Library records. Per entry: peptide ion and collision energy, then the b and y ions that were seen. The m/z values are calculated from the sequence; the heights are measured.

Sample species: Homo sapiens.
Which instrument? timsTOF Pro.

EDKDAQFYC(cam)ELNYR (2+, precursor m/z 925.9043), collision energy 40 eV
565.309;100 <y4> / 373.172;85 <b3> / 559.236;84 <b5> / 834.363;72 <b7> / 1017.446;72 <y7> /
488.199;70 <b4> / 694.352;47 <y5> / 1363.610;22 <y10>

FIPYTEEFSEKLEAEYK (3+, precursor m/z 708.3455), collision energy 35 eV
931.938;100 <y15++> / 751.366;94 <b6> / 261.160;86 <b2> / 439.219;86 <y3> / 801.880;83 <y13++> /
751.357;77 <y12++> / 310.176;66 <y2> / 510.256;60 <y4> / 639.298;52 <y5> / 883.412;50 <y14++> /
752.383;44 <y6> / 880.477;38 <y7> / 1096.552;31 <y9> / 807.390;7 <b13++>

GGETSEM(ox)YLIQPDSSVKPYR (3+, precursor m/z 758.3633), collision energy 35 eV
783.420;100 <y13++> / 524.775;54 <y9++> / 856.937;53 <y14++> / 662.398;51 <y5> / 418.735;47 <y7++> /
964.975;47 <y16++> / 588.804;44 <y10++> / 921.459;40 <y15++> / 836.462;38 <y7> / 345.140;36 <b4> /
701.888;36 <y12++> / 435.235;34 <y3> / 645.346;33 <y11++> / 708.250;32 <b7> / 1048.542;31 <y9> /
432.173;28 <b5> / 871.314;27 <b8> / 984.398;25 <b9> / 563.330;15 <y4> / 1176.601;15 <y10>

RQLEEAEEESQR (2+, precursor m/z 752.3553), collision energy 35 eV
777.337;100 <y6> / 390.210;88 <y3> / 519.252;80 <y4> / 527.294;79 <b4> / 985.458;78 <b8> /
656.336;75 <b5> / 856.416;73 <b7> / 648.295;70 <y5> / 727.373;39 <b6> / 1106.460;38 <y9> /
848.374;27 <y7> / 1114.501;26 <b9>

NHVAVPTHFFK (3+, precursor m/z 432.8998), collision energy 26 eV
388.708;100 <y6++> / 428.725;100 <b8++> / 776.409;83 <y6> / 351.178;82 <b3> / 719.383;58 <b7> /
422.215;57 <b4> / 578.309;55 <y4> / 946.515;48 <y8> / 521.283;43 <b5> / 441.250;37 <y3> /
679.356;27 <y5>

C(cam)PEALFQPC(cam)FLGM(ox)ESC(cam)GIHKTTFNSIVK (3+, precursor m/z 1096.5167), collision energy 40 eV
718.323;100 <b6> / 458.170;90 <b4> / 571.254;90 <b5> / 387.133;84 <b3> / 258.091;68 <b2> /
846.381;41 <b7>

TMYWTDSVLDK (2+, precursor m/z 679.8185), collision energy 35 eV
396.159;100 <b3> / 777.399;94 <y7> / 963.478;93 <y8> / 1126.542;92 <y9> / 676.351;91 <y6> /
375.224;75 <y3> / 561.324;23 <y5>

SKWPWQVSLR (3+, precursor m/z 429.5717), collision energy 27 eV
602.362;100 <y5> / 474.303;99 <y4> / 375.235;69 <y3> / 885.494;50 <y7> / 788.441;39 <y6> /
343.176;38 <b5++> / 402.214;35 <b3> / 499.266;34 <b4> / 685.346;12 <b5>

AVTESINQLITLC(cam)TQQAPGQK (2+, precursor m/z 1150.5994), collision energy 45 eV
628.341;100 <y6> / 500.283;98 <y5> / 429.246;70 <y4> / 843.421;63 <b8> / 756.400;60 <y7> /
857.448;47 <y8> / 956.505;44 <b9> / 1069.589;43 <b10> / 1017.478;35 <y9> / 1130.562;24 <y10> /
1344.694;24 <y12>

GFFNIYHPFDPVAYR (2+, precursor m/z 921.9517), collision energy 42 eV
964.489;100 <y8> / 605.341;84 <y5> / 466.208;83 <b4> / 879.415;72 <b7> / 1238.563;65 <b10> /
1264.611;39 <y10> / 742.356;29 <b6>

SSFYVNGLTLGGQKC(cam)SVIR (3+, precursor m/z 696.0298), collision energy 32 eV
882.975;100 <y16++> / 751.909;75 <y14++> / 956.509;51 <y17++> / 485.203;49 <b4> / 956.485;49 <b18++> /
806.893;48 <b15++> / 694.888;48 <y13++> / 1196.595;46 <b12> / 947.509;45 <y8> / 474.303;43 <y4> /
801.443;42 <y15++> / 634.334;42 <y5> / 322.140;39 <b3> / 1082.552;37 <b10> / 584.271;28 <b5> /
1004.531;25 <y9> / 899.943;25 <b17++> / 1117.615;22 <y10> / 1218.662;18 <y11>

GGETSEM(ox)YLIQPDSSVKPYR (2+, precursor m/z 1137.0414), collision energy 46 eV
435.235;100 <y3> / 244.093;63 <b3> / 836.462;49 <y7> / 708.250;47 <b7> / 1176.601;39 <y10> /
984.398;38 <b9> / 1048.542;38 <y9>

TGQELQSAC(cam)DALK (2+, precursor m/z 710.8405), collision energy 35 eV
287.135;100 <b3> / 416.178;77 <b4> / 677.329;73 <y6> / 1005.503;73 <y9> / 529.262;62 <b5> /
892.419;61 <y8> / 1134.546;38 <y10> / 764.361;35 <y7>